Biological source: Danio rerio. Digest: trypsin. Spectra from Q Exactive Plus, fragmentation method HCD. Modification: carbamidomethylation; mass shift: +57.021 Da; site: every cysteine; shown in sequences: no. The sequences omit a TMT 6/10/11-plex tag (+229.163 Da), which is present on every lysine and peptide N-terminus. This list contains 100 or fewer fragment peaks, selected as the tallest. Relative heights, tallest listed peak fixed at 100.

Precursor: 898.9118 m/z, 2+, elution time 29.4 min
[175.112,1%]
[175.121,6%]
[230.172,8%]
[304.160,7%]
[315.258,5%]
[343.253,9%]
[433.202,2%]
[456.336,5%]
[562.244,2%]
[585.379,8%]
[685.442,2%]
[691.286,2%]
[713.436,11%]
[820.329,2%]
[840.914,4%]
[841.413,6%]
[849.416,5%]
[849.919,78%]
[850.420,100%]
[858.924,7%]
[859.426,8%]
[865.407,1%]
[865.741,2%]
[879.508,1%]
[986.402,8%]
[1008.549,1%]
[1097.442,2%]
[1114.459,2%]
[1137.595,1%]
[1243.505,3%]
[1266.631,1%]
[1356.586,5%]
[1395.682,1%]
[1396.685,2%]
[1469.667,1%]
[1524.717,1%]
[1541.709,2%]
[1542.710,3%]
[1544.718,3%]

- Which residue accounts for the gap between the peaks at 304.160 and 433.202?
  Spacing 129.042 -> glutamate (E), residue mass 129.043.

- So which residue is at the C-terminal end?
  That is arginine (R).

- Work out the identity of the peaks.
  - 175.121: y1+
- 304.160: y2+
- 433.202: y3+
- 562.244: y4+
- 691.286: y5+
- 820.329: y6+
- 343.253: b1+
- 456.336: b2+
- 585.379: b3+
- 713.436: b4+
- 986.402: y8-H3PO4+
- 1114.459: y9-H3PO4+
- 1243.505: y10-H3PO4+
- 1356.586: y11-H3PO4+
- 879.508: b6-H3PO4+
- 1008.549: b7-H3PO4+
- 1137.595: b8-H3PO4+
- 1266.631: b9-H3PO4+
- 1395.682: b10-H3PO4+
- 1524.717: b11-H3PO4+
- 315.258: a1+
- 685.442: a4+
- 849.919: p-H3PO4++
- 850.420: p-H3PO4++ isotope
- 1396.685: b10-H3PO4+ isotope

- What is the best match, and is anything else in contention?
  ILEQPS[Phospho]EEEEER, 99%

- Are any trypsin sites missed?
  Count: 0.

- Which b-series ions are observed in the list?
  b1, b2, b3 and b4.

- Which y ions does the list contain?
  y1, y2, y3, y4, y5 and y6.